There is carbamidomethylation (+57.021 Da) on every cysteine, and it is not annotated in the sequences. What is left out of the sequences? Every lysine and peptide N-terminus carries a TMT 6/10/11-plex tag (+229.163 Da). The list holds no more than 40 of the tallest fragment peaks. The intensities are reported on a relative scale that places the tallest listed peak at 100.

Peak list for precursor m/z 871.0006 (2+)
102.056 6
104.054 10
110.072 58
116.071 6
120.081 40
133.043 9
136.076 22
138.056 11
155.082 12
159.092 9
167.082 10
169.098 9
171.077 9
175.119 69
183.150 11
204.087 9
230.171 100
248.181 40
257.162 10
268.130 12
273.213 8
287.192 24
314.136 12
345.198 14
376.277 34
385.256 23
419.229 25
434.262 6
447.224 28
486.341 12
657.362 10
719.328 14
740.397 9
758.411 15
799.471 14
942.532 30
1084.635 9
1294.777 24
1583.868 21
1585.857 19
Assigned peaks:
| m/z | ion |
|---|---|
| 175.119 | y1 +R |
| 486.341 | y4 +IVV |
| 799.471 | y7 +PSE |
| 1084.635 | y10 +TLA |
| 1294.777 | y12 +PL |
| 287.192 | b1 +G |
| 447.224 | b2 +C |
| 657.362 | b4 +PL |
| 758.411 | b5 +T |
| 942.532 | b7 +LA |
| 257.162 | y2-NH3 |
| 740.397 | b5-H2O |
| 419.229 | a2 |
| 314.136 | int. PSE |
| 102.056 | imm. E |
| 133.043 | imm. C(cam) |
| 230.171 | whole tag |
Possible identities:
  GCPLTLAPSEIVVR (0.99)
Modified residues: only the fixed ones | Chemical formula: C74[13C]4H134N19[15N]O22S | Theoretical neutral mass: 1739.9807 Da | Precursor error: +3.4 ppm | Bonds covered: 7 of 13 | Measured neutral mass: 1739.987 Da

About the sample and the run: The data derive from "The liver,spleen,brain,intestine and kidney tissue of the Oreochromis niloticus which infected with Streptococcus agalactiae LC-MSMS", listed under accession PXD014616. The sample was prepared from Oreochromis niloticus niloticus. Recorded for this sample: fraction: 5. Protein cleavage by trypsin. MS/MS on Q Exactive, fragmentation by HCD.